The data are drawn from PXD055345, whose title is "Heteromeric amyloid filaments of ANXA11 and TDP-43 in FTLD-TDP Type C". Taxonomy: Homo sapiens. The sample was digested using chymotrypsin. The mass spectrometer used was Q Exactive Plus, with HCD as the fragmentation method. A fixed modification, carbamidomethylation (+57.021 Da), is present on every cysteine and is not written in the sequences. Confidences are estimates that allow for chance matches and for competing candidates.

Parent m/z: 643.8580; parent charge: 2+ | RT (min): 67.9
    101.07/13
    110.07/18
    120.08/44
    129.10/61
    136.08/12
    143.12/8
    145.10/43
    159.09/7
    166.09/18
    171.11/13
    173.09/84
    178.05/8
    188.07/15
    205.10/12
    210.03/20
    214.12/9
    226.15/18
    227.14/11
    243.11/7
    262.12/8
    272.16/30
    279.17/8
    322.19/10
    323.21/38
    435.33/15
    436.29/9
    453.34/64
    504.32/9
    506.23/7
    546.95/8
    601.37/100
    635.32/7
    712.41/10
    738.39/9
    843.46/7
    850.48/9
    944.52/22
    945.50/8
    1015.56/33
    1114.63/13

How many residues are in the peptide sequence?
Peptide length = 12 residues.

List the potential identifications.
TAVATNQPPKIF (confidence 99%)

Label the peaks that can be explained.
immonium Q (101.07), immonium F (120.08), internal-AV-CO (143.12), a2 (145.10), y1 (166.09), internal-AV (171.11), b2 (173.09), internal-PK (226.15), internal-NQ (243.11), b3 (272.16), y2 (279.17), internal-PPK (323.21), internal-PPKI (436.29), y4 (504.32), y5 (601.37), y6-NH3 (712.41), y8 (944.52), y9 (1015.56), y10 (1114.63)

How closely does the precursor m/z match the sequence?
Taking 643.8588 as the calculated m/z, the error equals -1.2 ppm.

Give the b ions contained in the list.
b2 and b3.